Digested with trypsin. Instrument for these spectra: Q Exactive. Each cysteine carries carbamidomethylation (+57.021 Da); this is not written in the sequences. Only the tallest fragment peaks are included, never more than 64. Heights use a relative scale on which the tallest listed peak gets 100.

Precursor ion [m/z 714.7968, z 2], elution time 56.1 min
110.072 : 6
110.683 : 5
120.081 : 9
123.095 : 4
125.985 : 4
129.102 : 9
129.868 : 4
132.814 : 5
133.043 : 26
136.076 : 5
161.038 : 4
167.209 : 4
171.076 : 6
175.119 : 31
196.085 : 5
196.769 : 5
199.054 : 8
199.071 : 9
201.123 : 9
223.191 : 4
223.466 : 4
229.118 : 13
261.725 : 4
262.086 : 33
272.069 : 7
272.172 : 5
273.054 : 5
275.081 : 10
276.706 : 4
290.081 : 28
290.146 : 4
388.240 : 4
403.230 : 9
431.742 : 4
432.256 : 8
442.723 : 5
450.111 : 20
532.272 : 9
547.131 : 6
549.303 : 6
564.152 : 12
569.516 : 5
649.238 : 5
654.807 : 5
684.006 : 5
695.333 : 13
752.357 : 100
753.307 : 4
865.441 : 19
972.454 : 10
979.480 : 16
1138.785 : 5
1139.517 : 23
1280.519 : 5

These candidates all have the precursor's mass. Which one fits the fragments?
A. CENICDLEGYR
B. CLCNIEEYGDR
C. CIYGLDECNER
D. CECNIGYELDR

Choice D, CECNIGYELDR. Totals of matched b and y ions: 4 for A, 2 for B, 1 for C and 12 for D.

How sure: 99%
Annotation:
175.119 → y1 +R
290.146 → y2 +D
403.230 → y3 +L
532.272 → y4 +E
695.333 → y5 +Y
752.357 → y6 +G
865.441 → y7 +I
979.480 → y8 +N
1139.517 → y9 +C
290.081 → b2 +CE
450.111 → b3 +C
564.152 → b4 +N
272.069 → b2-H2O
547.131 → b4-NH3
133.043 → a1
262.086 → a2
201.123 → int. LD-CO
229.118 → int. LD
275.081 → int. CN
136.076 → Y immonium